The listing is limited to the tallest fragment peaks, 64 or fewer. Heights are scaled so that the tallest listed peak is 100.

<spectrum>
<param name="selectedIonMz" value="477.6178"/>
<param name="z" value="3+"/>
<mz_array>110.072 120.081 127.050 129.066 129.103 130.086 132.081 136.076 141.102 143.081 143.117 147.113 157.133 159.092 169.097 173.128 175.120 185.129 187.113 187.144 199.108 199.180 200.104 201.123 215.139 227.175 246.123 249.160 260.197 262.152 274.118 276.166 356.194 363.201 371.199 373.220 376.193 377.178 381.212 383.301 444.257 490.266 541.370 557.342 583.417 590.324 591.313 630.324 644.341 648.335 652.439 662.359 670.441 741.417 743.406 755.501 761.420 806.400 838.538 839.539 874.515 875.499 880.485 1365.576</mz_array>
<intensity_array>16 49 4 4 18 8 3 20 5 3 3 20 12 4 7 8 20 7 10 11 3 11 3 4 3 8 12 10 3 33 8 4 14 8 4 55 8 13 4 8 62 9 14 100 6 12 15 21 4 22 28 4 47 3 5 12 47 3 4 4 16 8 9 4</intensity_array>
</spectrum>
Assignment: KAYPTSLILAPTR, probability 99%
Calculated monoisotopic mass: 1429.8293 Da
Error: +1.6 ppm
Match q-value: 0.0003
Protein's organism: Sordaria macrospora
Neutral mass: 1429.832 Da
Stretches of unproven order: K1-Y3, P4-S6
Identified fragments:
- 136.076: imm. Y
- 141.102: internal AP-CO
- 157.133: internal LA-CO
- 169.097: internal AP
- 173.128: internal SL-CO
- 175.120: y1
- 185.129: internal LA
- 187.113: y3++
- 199.108: internal PT
- 199.180: internal LI-CO
- 201.123: internal SL
- 227.175: internal LI
- 276.166: y2
- 356.194: y3-NH3
- 363.201: b3
- 373.220: y3
- 381.212: b7++
- 444.257: y4
- 557.342: y5
- 630.324: b6-H2O
- 648.335: b6
- 743.406: b7-H2O
- 761.420: b7
- 874.515: b8

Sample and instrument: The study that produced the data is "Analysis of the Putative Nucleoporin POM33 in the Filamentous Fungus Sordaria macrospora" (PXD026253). The material is from Sordaria macrospora. Sample conditions: material: mycelium; medium: biomalt maize medium (BMM), liquid; time: 3 days growth; extract: anti-TagRFP-T pulldown, in-gel tryptic digest. Protease for the digest: trypsin. MS instrument: Q Exactive HF. Where isotope peaks gave a fragment's charge, it was converted to its singly charged m/z.